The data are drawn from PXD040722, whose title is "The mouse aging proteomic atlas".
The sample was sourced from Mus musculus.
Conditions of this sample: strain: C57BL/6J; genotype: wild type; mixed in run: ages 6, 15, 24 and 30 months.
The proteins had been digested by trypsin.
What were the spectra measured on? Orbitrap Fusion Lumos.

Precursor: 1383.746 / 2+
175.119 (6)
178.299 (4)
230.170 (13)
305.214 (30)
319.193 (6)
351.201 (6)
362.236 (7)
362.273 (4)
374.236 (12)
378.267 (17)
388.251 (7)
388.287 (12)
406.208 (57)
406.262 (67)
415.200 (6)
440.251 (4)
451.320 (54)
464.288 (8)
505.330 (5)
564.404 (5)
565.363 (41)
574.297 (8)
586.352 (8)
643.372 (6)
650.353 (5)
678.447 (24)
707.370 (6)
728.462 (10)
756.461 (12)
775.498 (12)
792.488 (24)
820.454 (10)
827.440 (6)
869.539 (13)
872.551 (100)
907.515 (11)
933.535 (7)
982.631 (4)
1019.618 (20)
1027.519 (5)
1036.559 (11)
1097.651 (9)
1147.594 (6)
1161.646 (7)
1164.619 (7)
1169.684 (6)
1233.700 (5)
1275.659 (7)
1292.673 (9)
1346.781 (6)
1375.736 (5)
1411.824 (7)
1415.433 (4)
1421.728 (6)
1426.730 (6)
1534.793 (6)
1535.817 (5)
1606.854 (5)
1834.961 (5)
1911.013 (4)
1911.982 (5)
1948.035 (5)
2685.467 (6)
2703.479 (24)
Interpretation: (tmtpro)-TPM(ox)GIILDALEQQEDNINK(tmtpro) (prob. 99%)
Modifications: a TMTpro tag on the N-terminus, oxidation on M3 and a TMTpro tag on K19 | Matched intensity: 51% | Cleavages seen: 16 of 18 | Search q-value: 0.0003 | Measured neutral mass: 2765.477 Da | Order taken from the database: P2-M3, L7-D8
Peak labels: 406.262 b1, 451.320 y1, 565.363 y2, 305.214 tag ion, 792.488 y4, 678.447 y3, 378.267 a1, 869.539 b6-CH4SO, 756.461 b5-CH4SO, 907.515 y5, 1036.559 y6, 820.454 b5, 1292.673 y8, 1097.651 b8-CH4SO, 586.352 b3-CH4SO, 933.535 b6, 1275.659 y8-NH3, 1161.646 b8, 1164.619 y7, 1147.594 y7-NH3, 1421.728 y9, 1534.793 y10, 707.370 b4, 415.200 int(PM(ox)GI), 643.372 b4-CH4SO, 650.353 b3, 1911.013 b15-CH4SO, 982.631 b7-CH4SO